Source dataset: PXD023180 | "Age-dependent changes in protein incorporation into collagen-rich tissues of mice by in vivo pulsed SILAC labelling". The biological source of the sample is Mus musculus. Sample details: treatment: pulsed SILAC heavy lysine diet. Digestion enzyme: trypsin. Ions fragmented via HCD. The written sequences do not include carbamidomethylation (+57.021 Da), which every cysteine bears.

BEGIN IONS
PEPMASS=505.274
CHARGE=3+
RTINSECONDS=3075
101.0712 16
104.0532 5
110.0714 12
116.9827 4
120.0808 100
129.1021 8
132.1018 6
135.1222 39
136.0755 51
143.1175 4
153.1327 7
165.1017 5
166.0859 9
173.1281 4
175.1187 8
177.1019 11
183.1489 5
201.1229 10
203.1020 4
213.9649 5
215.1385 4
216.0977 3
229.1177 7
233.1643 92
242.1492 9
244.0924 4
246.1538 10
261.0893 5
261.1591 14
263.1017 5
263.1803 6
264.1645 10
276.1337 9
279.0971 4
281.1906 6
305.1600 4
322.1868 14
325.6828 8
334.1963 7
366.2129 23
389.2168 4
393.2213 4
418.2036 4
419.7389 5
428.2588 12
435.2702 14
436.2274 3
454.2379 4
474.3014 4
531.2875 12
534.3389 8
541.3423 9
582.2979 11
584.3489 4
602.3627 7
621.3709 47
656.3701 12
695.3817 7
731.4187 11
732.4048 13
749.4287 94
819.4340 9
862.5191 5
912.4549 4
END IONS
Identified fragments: 153.1327 [y1 +K(+6)], 281.1906 [y2 +Q], 428.2588 [y3 +F], 541.3423 [y4 +I], 656.3701 [y5 +D], 819.4340 [y6 +Y], 454.2379 [b4], 582.2979 [b5 +Q], 695.3817 [b6 +I], 135.1222 [y1-H2O], 263.1803 [y2-H2O], 264.1645 [y2-NH3], 322.1868 [b3-NH3], 436.2274 [b4-H2O], 177.1019 [a2], 389.2168 [int. IFQ], 101.0712 [Q immonium], 120.0808 [F immonium], 136.0755 [Y immonium]
Proposed sequence: GFK(+6)DQIYDIFQK(+6)
Confidence: 99%
Mods: a heavy SILAC label on K3 and a heavy SILAC label on K12; Chemical formula: C59[13C]12H104N16O20; Share of listed intensity explained: 38%; Bonds covered: 8 of 11; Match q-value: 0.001; Protein: Eukaryotic initiation factor 4A-I (Eif4a1, P60843); Position in protein: 191-202; Precursor neutral mass: 1512.800 Da; Order not shown by the fragments: G1-D4